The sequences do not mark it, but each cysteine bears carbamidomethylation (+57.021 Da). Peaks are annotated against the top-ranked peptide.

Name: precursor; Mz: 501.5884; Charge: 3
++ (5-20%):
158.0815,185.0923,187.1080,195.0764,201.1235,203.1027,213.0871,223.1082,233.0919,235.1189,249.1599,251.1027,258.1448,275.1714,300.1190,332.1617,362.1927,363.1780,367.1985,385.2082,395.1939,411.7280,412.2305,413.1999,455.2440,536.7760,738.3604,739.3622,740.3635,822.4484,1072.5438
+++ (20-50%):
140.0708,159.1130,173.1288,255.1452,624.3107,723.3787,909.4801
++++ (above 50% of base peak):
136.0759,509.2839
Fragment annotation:
  136.0759 imm. Y
  159.1130 int(SV-28)
  173.1288 int(SL-28)
  187.1080 int(SV)
  201.1235 int(SL)
  203.1027 a_2
  213.0871 b_2-18
  223.1082 int(YS-28)
  233.0919 int(YS-18)
  235.1189 int(PH)
  251.1027 int(YS)
  255.1452 y_4^2+
  258.1448 y_2-17
  275.1714 y_2
  300.1190 b_3-18
  362.1927 y_6^2+
  363.1780 int(PHQ)
  411.7280 y_7^2+
  412.2305 y_3
  413.1999 b_4-18
  455.2440 y_8^2+
  509.2839 y_4
  536.7760 y_9^2+
  624.3107 y_5
  723.3787 y_6
  822.4484 y_7
  909.4801 y_8
  1072.5438 y_9
Sequence: ETSLYSVVDPHQK (0.99)
PTMs: none | Formula: C66H103N17O23 | Precursor mass error: +1.4 ppm | From protein: Inositol 2-dehydrogenase (iolG, A0A6L9JH77) | Residues: 25-37 | Species: Photorhabdus laumondii | Order not fixed by the main ion series: E1-L4, Q12-K13

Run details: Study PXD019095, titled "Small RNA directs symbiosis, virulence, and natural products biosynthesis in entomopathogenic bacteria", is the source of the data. The sample is from Photorhabdus laumondii. The digestion used trypsin. Tandem mass spectra were obtained on Q Exactive.